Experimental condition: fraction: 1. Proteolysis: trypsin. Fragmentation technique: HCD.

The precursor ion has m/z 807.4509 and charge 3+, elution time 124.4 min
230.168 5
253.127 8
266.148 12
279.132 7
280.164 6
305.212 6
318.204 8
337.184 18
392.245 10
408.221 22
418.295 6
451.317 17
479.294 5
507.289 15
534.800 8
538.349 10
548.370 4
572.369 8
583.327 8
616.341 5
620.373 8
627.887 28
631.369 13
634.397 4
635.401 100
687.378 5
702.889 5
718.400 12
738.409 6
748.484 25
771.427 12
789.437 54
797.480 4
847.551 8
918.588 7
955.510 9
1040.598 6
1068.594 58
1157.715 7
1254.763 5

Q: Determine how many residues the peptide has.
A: 19 residues in total.

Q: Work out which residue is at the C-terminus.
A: Residue: lysine (K).

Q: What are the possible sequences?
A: [+304.2071]-SPAASAPS[+79.9663]LPPAAAVLPSK[+304.2071] (confidence 99%)

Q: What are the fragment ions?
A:
mz,ion
451.317,y1+
538.349,y2+
635.401,y3+
318.204,y3++
748.484,y4+
847.551,y5+
918.588,y6+
1157.715,y9+
1254.763,y10+
627.887,y10++
392.245,b1+
631.369,b4+
718.400,b5+
789.437,b6+
771.427,b6-H2O+
955.510,b8-H3PO4+
1068.594,b9-H3PO4+
266.148,internal PPA
337.184,internal PPAA
408.221,internal PPAAA
507.289,internal PPAAAV
305.212,cleaved tag

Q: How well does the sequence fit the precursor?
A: The error is -2.7 ppm relative to the theoretical m/z of 807.4530.

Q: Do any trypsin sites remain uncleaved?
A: None.

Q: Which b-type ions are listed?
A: b1, b4, b5 and b6.